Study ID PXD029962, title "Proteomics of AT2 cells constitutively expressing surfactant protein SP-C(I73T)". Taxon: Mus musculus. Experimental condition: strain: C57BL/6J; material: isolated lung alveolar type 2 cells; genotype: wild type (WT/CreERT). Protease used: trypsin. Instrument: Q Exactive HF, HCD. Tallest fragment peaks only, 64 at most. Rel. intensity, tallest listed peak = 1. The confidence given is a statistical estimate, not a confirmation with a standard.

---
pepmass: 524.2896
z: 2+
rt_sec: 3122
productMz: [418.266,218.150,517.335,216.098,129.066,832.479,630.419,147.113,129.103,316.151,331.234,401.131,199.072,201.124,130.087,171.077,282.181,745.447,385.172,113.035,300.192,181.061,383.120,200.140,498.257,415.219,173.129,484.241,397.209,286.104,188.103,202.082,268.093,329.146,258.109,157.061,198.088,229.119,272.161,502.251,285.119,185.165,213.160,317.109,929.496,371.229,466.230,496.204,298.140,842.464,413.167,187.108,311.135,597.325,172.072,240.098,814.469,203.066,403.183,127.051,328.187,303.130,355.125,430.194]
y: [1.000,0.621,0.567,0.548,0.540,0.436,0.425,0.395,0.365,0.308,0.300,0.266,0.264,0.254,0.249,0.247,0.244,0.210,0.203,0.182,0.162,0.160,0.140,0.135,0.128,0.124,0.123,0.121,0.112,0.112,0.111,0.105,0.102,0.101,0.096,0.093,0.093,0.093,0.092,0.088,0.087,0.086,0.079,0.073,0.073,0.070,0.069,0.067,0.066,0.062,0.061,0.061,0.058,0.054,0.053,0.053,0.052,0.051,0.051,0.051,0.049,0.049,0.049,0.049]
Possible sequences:
1. TNSDLVSLAK (near certain)
Modified residues: none; Elemental formula: C44H78N12O17; Calculated monoisotopic mass: 1046.5608 Da; Error: +3.7 ppm; Share of listed intensity explained: 73%; Protein match: Carbonyl reductase [NADPH] 2 (Cbr2, P08074); Residues: 40-49; Taxon: Mus musculus; Measured neutral mass: 1046.565 Da; Order not shown by the fragments: T1-N2
Peak annotations: 129.10 -> y1-18, 130.09 -> y1-17, 147.11 -> y1, 185.17 -> int. LV-28, 187.11 -> int. VS, 188.10 -> a2, 198.09 -> b2-18, 199.07 -> b2-17, 200.14 -> y2-18, 201.12 -> y2-17, 202.08 -> int. NS, 203.07 -> int. SD, 213.16 -> int. LV, 216.10 -> b2, 218.15 -> y2, 229.12 -> int. DL, 272.16 -> int. SLA, 282.18 -> int. LVS-18, 285.12 -> b3-18, 286.10 -> b3-17, 298.14 -> int. SDL-18, 300.19 -> int. LVS, 303.13 -> b3, 316.15 -> int. SDL, 317.11 -> int. NSD, 328.19 -> int. DLV, 331.23 -> y3, 371.23 -> int. VSLA, 401.13 -> b4-17, 415.22 -> int. SDLV, 418.27 -> y4, 430.19 -> int. NSDL, 517.34 -> y5, 630.42 -> y6, 745.45 -> y7, 814.47 -> y8-18, 832.48 -> y8, 929.50 -> y9-17